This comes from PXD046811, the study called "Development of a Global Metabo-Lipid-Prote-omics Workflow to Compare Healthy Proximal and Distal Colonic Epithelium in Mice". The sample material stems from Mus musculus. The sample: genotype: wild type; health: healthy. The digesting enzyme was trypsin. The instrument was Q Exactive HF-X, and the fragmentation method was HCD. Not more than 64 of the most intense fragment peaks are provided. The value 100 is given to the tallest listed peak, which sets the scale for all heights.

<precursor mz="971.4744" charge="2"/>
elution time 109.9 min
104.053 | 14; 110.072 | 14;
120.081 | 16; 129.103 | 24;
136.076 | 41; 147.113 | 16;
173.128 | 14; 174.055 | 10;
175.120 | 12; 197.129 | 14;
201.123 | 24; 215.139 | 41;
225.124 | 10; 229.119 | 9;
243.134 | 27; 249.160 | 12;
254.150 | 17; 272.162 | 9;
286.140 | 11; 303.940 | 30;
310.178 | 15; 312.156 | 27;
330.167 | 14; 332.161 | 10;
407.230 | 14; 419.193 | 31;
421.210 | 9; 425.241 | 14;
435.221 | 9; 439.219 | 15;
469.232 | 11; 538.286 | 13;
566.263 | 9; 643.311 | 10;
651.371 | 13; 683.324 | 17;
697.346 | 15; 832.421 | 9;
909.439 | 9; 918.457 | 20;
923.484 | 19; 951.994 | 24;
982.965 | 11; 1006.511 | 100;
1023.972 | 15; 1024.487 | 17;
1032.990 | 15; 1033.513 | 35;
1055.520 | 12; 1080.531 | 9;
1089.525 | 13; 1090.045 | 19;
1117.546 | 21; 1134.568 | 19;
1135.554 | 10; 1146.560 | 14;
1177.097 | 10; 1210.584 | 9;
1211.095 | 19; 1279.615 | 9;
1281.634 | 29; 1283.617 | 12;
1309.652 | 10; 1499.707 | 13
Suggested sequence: EISLW(diox)FQPEELVEYK
Chance of being right: 90%
Modifications: dioxidation on W5 | Monoisotopic mass: 1940.9408 Da | Mass error: -3.4 ppm | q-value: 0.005 | Source protein: Nucleoside diphosphate kinase A (Nme1, P15532) | Position in protein: 129-143 | Residues whose order the peaks leave open: E1-I2, P8-E10
Annotated peaks: 147.113 -> y1; 310.178 -> y2; 439.219 -> y3; 538.286 -> y4; 651.371 -> y5; 1006.511 -> y8; 1134.568 -> y9; 1281.634 -> y10; 1499.707 -> y11; 243.134 -> b2; 330.167 -> b3; 129.103 -> y1-H2O; 421.210 -> y3-H2O; 1117.546 -> y9-NH3; 225.124 -> b2-H2O; 312.156 -> b3-H2O; 425.241 -> b4-H2O; 643.311 -> b5-H2O; 215.139 -> a2; 173.128 -> internal-IS-CO; 201.123 -> internal-IS; 229.119 -> internal-VE; 332.161 -> internal-LW(diox); 419.193 -> internal-SLW(diox); 469.232 -> internal-PEEL; 566.263 -> internal-SLW(diox)F; 120.081 -> immonium F; 136.076 -> immonium Y